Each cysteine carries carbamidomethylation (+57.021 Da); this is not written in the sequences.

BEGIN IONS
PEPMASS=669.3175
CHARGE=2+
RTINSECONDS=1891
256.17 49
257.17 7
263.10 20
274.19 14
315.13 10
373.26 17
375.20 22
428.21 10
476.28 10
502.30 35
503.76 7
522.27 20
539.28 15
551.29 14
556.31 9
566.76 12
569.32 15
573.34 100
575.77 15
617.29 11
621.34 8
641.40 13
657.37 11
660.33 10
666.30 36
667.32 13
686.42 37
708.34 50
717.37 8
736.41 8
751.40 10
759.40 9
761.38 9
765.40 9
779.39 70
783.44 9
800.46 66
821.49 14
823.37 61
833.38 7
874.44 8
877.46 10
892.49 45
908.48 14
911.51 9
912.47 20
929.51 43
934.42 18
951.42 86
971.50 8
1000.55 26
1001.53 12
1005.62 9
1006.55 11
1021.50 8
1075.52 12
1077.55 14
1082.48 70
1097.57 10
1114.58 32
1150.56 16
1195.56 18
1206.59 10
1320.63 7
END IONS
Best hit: AALMQDWFAER, 99%
Precursor error: -2.2 ppm; Precursor neutral mass: 1336.620 Da; Order taken from the database: A9-R11
Identified fragments:
y3 +AER 375.20
y4 +F 522.27
y5 +W 708.34
y6 +D 823.37
y7 +Q 951.42
y8 +M 1082.48
y9 +L 1195.56
b3 +AAL 256.17
Another precursor seems to contribute: KTSYADILNAENLAEVVR, 3+, precursor 669.36. Ions: y2 274.19, y3 373.26, y4 502.30, b5 551.29, y5 573.34, y6 686.42, b7 779.39, y7 800.46, y8 929.51, y9 1000.55, b10 1077.55

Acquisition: The sample analysed here came from Myxococcus xanthus DK 1622. The proteins underwent trypsin digestion. Mass spectrometer Orbitrap Exploris 480, fragmentation HCD.